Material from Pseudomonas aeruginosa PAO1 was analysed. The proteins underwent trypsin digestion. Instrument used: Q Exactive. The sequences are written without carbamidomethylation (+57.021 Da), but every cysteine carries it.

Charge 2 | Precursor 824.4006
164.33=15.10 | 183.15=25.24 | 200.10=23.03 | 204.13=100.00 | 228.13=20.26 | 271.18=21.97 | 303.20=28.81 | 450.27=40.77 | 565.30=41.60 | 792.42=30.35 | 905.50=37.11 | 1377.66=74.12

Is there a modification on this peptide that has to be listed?
None.

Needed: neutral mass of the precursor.
1646.787 Da. Working: subtract the proton mass 1.00728 from the m/z, then multiply by 2.

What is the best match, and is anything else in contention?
{"AAQNDDQLNIDFVGK": "99%"}

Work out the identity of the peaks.
y2: 204.13
y3: 303.20
y4: 450.27
y5: 565.30
y7: 792.42
y8: 905.50
y12: 1377.66
int. AQ: 200.10
int. LN: 228.13

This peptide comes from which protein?
Trigger factor (tig, Q9I2U2), residues 157 to 171.